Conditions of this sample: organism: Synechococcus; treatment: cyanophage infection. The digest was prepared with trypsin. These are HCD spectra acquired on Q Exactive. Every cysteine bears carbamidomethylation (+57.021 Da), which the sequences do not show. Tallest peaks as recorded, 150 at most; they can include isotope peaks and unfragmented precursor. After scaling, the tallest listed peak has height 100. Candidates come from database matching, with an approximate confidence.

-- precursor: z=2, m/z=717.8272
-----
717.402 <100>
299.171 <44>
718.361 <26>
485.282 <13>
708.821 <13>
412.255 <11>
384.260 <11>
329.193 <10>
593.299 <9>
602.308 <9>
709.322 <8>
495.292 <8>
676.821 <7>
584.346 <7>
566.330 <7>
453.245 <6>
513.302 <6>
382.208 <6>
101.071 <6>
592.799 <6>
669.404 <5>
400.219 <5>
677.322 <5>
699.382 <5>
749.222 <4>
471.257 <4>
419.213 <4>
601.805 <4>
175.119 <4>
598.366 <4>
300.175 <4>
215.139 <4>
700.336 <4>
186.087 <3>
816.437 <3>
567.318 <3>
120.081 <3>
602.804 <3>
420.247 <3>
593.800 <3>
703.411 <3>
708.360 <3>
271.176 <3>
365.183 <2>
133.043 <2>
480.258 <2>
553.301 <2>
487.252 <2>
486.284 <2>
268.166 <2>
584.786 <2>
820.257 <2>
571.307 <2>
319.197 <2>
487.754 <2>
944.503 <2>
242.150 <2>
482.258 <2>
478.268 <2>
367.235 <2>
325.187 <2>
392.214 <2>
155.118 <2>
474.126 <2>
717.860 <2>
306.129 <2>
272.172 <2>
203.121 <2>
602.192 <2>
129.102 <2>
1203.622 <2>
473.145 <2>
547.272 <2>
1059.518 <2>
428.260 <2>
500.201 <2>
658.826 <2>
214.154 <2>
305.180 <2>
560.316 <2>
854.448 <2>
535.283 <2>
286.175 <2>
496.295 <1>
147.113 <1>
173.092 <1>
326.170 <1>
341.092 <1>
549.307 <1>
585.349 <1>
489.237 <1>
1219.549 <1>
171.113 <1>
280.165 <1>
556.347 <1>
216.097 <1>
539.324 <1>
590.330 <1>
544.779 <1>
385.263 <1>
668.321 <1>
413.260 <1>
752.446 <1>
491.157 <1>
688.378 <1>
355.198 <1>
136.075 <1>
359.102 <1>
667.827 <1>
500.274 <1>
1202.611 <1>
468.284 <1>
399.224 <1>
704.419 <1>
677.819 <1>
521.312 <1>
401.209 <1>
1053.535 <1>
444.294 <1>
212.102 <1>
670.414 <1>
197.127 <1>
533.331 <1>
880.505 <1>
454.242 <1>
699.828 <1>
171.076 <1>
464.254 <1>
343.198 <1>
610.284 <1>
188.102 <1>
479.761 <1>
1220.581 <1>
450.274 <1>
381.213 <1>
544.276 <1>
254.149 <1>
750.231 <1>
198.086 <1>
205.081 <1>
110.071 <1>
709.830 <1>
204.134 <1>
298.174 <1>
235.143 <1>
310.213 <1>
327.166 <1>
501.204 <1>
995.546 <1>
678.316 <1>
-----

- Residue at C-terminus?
  R, that is, arginine.

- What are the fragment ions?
  175.119 -> y1; 272.172 -> y2; 329.193 -> y3; 428.260 -> y4; 485.282 -> y5; 598.366 -> y6; 669.404 -> y7; 816.437 -> y8; 944.503 -> y9; 1059.518 -> y10; 1219.549 -> y11; 610.284 -> y11²⁺; 216.097 -> b2; 491.157 -> b4; 198.086 -> b2-H2O; 359.102 -> b3-NH3; 473.145 -> b4-H2O; 474.126 -> b4-NH3; 602.192 -> b5-NH3; 749.222 -> b6-NH3; 820.257 -> b7-NH3; 101.071 -> a1; 188.102 -> a2; 708.821 -> precursor-H2O²⁺; 242.150 -> AIG internal; 254.149 -> VGP internal; 133.043 -> Imm-C(cam); 486.284 -> y5 isotope; 709.322 -> precursor-H2O²⁺ isotope; 750.231 -> b6-NH3 isotope

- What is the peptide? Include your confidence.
  QSCDQM[Oxidation]AIGVGPR [near certain]